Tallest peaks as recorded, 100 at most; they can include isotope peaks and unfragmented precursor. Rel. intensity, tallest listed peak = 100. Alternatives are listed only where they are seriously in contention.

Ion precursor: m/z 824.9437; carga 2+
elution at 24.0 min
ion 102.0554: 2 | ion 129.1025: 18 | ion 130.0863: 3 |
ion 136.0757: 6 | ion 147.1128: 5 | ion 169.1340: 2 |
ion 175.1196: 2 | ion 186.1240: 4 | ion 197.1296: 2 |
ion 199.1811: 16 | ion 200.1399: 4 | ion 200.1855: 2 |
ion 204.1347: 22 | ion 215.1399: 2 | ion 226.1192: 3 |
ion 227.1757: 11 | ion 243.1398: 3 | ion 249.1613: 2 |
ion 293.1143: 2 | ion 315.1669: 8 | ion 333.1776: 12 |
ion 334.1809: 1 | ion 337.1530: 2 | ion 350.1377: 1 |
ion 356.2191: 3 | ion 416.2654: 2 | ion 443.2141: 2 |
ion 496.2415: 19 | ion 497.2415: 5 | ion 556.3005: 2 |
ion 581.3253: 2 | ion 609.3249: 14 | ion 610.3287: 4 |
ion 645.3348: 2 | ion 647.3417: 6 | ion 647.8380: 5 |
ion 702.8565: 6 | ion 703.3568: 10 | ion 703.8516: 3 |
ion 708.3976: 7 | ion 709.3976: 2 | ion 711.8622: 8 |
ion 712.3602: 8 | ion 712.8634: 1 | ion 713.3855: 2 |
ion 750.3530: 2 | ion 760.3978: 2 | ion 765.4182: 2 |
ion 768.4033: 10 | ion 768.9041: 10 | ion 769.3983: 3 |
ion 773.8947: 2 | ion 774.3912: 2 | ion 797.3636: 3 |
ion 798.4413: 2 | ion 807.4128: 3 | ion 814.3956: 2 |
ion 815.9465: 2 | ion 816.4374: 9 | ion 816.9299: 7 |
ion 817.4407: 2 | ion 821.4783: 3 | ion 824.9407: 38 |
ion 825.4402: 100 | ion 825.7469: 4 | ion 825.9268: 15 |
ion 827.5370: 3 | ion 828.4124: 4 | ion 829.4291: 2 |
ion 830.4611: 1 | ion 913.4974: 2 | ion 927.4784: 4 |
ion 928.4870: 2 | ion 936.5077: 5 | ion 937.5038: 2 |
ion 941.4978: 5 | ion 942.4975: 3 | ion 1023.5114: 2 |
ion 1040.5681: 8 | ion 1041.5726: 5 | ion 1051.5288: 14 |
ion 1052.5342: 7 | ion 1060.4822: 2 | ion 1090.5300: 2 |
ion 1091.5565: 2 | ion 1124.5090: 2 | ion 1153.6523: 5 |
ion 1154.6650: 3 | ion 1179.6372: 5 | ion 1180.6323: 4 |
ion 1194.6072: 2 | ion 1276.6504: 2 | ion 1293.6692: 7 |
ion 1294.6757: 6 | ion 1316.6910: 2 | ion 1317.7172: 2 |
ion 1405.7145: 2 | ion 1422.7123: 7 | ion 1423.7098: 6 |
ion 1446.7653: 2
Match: ILENKDDIVLYEGK (firm, 99%)
Chemical formula: C74H121N17O25
Calculated mass: 1647.8720 Da
Explained intensity: 65%
Backbone bonds with an ion: 13 of 13
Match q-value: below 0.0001
Marked peaks: precursor^2 (824.9407); y2 (204.1347); y4 (496.2415); y1-18 (129.1025); a2 (199.1811); y9 (1051.5288); y5 (609.3249); y3 (333.1776); b2 (227.1757); y13^2 (768.4033); y13^2 isotope (768.9041); y12-17^2 (703.3568); precursor-17^2 (816.4374); y12^2 isotope (712.3602); y12^2 (711.8622); y3-18 (315.1669); b9 (1040.5681); y6 (708.3976); y9 isotope (1052.5342); y12 (1422.7123); y11 (1293.6692); immonium Y (136.0757); y12 isotope (1423.7098); y11^2 (647.3417); y12-18^2 (702.8565); y11 isotope (1294.6757); y1 (147.1128); y10 (1179.6372); b8 (941.4978); b10 (1153.6523); y8 (936.5077); y11^2 isotope (647.8380); y4 isotope (497.2415); b9 isotope (1041.5726); y5 isotope (610.3287); b7 (828.4124); y2-18 (186.1240); y10 isotope (1180.6323); b10 isotope (1154.6650); y7 (821.4783); y1-17 (130.0863); b3 (356.2191); b8 isotope (942.4975); precursor-18^2 (815.9465); y6 isotope (709.3976); b6 (713.3855); y8 isotope (937.5038); immonium E (102.0554); a8 (913.4974); a2 isotope (200.1855); y11-17 (1276.6504); b5-17 (581.3253); internal DDIV (443.2141); internal YE (293.1143); y3 isotope (334.1809); internal YEG (350.1377); y12^2 2nd isotope (712.8634)

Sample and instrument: Organisms in this study: Nitratidesulfovibrio vulgaris str. Hildenborough and Methanococcus maripaludis S2. The sample: treatment: monoculture; material: whole cells; medium: CCMA medium, anaerobic, 37 °C; time: stationary phase. Protease: trypsin. Tandem mass spectra were obtained on Orbitrap Exploris 480 by means of HCD fragmentation.